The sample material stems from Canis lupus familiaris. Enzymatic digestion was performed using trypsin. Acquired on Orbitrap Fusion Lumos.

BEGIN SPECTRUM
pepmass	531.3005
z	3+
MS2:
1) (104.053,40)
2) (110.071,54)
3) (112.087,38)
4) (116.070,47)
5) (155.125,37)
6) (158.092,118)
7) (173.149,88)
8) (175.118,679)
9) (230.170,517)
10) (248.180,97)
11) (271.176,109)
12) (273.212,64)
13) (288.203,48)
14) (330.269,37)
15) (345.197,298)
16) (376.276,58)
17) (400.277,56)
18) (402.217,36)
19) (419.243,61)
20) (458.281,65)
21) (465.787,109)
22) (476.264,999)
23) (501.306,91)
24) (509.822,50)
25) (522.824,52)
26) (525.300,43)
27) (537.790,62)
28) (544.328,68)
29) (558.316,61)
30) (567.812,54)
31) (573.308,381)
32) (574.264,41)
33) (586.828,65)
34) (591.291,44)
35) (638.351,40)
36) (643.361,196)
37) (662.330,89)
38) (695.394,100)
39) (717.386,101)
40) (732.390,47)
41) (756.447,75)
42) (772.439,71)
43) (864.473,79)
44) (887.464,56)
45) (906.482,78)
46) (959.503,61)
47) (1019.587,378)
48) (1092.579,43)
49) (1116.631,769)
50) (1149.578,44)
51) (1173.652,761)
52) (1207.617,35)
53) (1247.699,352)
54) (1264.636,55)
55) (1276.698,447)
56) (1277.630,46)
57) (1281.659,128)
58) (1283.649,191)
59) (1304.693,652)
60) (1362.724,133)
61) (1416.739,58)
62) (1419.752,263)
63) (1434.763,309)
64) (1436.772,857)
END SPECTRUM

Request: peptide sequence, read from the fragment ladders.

The precursor at m/z 531.3005, charge 3+, has a neutral mass of 1590.880 Da.

With water plus a proton (19.018) as the starting point, the y ladder from the C-terminus reads:
y1 175.118: +156.100 = R
y2 288.203: +113.085 = L/I
y3 419.243: +131.040 = M
y4 476.264: +57.021 = G
y5 591.291: +115.027 = D
y6 662.330: +71.039 = A
y7 1019.587: +357.257 = K(+229.16)
y9 1247.699: +228.112 = a gap, perhaps D + L/I, or E + V, or M + P
Going from the last y ion to the whole peptide (MH+): 344.19 = D with the terminal +229.16

The b ions, taken from the N-terminus, build up from a proton (1.007):
b1 345.197: +344.190 = D with the terminal +229.16
b2 458.281: +113.084 = L/I
b3 573.308: +115.027 = D
b ion 1116.631: +543.323 = a gap, perhaps K(+229.16) + W
b ion 1173.652: +57.021 = G
b ion 1304.693: +131.041 = M
The whole peptide (MH+ - H2O) lies 269.18 above the last b ion, matching a gap, perhaps L/I + R

The match is the peptide (tmt)-DLDK(tmt)ADGMIR. Its calculated mass is 1590.881 Da. Caveat: nothing in these steps tells L from I.

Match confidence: very high, 99%
Interpreted peaks: 104.053 (imm M), 112.087 (imm R-NH3), 158.092 (y1-NH3), 175.118 (y1), 230.170 (whole tag), 271.176 (y2-NH3), 288.203 (y2), 345.197 (b1), 402.217 (y3-NH3), 419.243 (y3), 458.281 (b2), 465.787 (b4^2+), 476.264 (y4), 501.306 (b5^2+), 525.300 (prec-H2O^3+), 544.328 (internal DK(tmt)A), 567.812 (y8^2+), 573.308 (b3), 574.264 (y5-NH3), 591.291 (y5), 662.330 (y6), 1019.587 (y7), 1116.631 (b6), 1173.652 (b7), 1247.699 (y9), 1276.698 (a8), 1304.693 (b8)